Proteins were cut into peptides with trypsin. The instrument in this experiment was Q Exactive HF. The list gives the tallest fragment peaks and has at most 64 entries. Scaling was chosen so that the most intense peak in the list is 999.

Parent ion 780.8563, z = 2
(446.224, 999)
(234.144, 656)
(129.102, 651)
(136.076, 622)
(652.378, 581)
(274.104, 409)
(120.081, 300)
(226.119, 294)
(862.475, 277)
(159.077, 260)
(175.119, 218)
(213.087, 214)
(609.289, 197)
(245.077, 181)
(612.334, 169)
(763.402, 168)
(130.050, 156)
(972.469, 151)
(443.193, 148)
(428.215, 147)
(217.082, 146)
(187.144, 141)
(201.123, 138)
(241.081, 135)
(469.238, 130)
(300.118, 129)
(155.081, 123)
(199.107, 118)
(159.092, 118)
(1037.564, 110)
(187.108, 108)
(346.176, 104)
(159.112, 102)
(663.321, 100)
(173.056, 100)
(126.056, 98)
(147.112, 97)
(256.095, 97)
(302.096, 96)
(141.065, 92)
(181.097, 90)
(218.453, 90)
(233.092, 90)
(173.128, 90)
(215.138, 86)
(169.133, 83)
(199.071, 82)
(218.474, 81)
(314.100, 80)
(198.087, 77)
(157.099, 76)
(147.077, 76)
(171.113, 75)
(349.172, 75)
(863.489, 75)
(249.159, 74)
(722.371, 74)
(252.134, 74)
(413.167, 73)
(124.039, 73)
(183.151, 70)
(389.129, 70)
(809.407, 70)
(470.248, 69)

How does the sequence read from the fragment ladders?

Precursor (2+) at m/z 780.8563: neutral mass 1559.698 Da.

y ladder, read from the C-terminal end, beginning with water plus a proton (19.018):
y1 147.112: +128.094 = K
y2 234.144: +87.032 = S
y3 349.172: +115.028 = D
y4 446.224: +97.052 = P
y5 609.289: +163.065 = Y
y6 722.371: +113.082 = L/I
y7 809.407: +87.036 = S
y8 972.469: +163.062 = Y
Gap from the last y ion to MH+: 588.24 = a stretch that the mass alone does not identify

Series: b; read from: N-terminus; start: a proton (1.007):
b2 159.077: +158.070 = possibly A + S, or G + T (order not shown)
b3 274.104: +115.027 = D

b 274.104 plus y 972.469 differs from the neutral mass plus two protons by 315.14 = possibly E + W (order not shown)

Sequence with mass gaps: [158.070 Da]D[315.14 Da]YSLYPDSK. Read L as L or I.

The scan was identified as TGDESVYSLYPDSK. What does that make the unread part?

The gap of 158.070 is TG, calculated 158.069.
The gap of 315.14 is ESV, calculated 315.143.
Calculated mass 1559.699 Da; observed 1559.698 Da.

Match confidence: 0.99
Explained peaks:
y1-H2O	129.102
immonium Y	136.076
b2-H2O	141.065
y1	147.112
b2	159.077
y2	234.144
b3-H2O	256.095
b3	274.104
int(PDS)	300.118
y3	349.172
int(GDES)	389.129
y4-H2O	428.215
y4	446.224
y5	609.289
y6	722.371
y7	809.407
y8	972.469